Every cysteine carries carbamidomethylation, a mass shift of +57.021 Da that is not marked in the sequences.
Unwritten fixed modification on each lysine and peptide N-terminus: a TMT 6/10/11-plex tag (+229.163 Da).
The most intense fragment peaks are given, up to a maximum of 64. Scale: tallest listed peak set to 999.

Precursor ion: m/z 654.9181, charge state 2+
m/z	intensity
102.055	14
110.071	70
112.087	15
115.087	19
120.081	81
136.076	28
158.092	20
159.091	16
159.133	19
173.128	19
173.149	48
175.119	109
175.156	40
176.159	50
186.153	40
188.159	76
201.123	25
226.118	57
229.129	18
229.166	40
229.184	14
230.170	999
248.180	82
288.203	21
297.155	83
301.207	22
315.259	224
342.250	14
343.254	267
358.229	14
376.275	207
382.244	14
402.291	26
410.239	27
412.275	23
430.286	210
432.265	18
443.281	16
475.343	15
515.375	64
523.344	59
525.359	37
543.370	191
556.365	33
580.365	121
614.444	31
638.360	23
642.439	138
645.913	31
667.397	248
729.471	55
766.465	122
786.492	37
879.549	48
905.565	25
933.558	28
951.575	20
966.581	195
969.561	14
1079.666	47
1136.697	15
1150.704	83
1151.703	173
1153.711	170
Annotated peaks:
  376.28 y1
  523.34 y2
  580.37 y3
  667.40 y4
  766.47 y5
  879.55 y6
  966.58 y7
  343.25 b1
  430.29 b2
  543.37 b3
  642.44 b4
  729.47 b5
  786.49 b6
  933.56 b7
  412.28 b2-H2O
  525.36 b3-H2O
  315.26 a1
  402.29 a2
  515.38 a3
  614.44 a4
  905.57 a7
  645.91 precursor-H2O^2
  173.13 SL-CO internal
  201.12 SL internal
  120.08 imm F
  230.17 cleaved tag
Shortlist: {"ISLVSGFK": 0.99}
Mods: only the fixed ones; Elemental formula: C56[13C]8H107N11[15N]2O15; Calculated mass: 1307.8219 Da; Precursor mass error: -0.2 ppm; Bond coverage: 7 of 7; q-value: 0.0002; Stretches of unproven order: none

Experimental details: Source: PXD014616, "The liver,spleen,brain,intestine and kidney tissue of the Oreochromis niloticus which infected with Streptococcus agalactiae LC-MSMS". Sample origin: Oreochromis niloticus niloticus. Recorded for this sample: fraction: 10. The digest was prepared with trypsin. Fragmentation by HCD; spectra measured on Q Exactive.